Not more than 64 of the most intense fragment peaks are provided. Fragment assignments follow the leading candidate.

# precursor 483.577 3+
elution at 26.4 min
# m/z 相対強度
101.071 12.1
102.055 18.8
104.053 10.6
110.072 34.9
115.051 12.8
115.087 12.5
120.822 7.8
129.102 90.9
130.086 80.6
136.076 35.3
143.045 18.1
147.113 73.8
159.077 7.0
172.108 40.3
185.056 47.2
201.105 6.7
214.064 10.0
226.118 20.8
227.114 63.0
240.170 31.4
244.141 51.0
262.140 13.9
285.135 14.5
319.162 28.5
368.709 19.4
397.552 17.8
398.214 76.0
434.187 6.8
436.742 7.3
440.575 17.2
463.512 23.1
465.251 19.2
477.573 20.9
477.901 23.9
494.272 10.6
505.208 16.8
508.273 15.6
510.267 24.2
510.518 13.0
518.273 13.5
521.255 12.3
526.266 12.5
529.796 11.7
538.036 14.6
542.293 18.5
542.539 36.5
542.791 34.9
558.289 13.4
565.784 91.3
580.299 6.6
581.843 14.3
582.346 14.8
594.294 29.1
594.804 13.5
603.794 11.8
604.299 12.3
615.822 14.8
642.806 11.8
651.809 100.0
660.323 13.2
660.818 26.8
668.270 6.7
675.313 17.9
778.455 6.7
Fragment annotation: 102.055 = a1, 104.053 = immonium M, 129.102 = y1-H2O, 130.086 = y1-NH3, 147.113 = y1, 262.140 = y2, 319.162 = y3, 397.552 = y10(3+), 434.187 = y4, 477.573 = precursor-H2O(3+), 477.901 = precursor-NH3(3+), 508.273 = b8(2+), 510.267 = b4-H2O, 565.784 = b9(2+), 594.294 = b10(2+), 642.806 = b11-H2O(2+), 651.809 = b11(2+)
Peptide candidates:
  EEIRRSMIDGDK [90%]
Modified residues: none | Formula: C58H101N19O22S | Theoretical neutral mass: 1447.7089 Da | Cleavages seen: 5 of 11 | Source protein: Voltage-dependent calcium channel subunit alpha-2/delta-2 (Cacna2d2, Q6PHS9) | Position in protein: 593-604 | Order not shown by the fragments: I3-I8

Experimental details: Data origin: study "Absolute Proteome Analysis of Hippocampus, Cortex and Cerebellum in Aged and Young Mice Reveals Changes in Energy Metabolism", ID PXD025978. In terms of species, the sample is from Mus musculus. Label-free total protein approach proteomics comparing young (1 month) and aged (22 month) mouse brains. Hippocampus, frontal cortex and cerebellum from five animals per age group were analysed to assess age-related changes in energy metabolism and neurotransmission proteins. Experimental condition: strain: C57BL/10J; extract: SDS lysate, MED FASP LysC and trypsin digest. Cleavage enzyme: trypsin. The mass spectrometer used was Q Exactive HF, with HCD as the fragmentation method.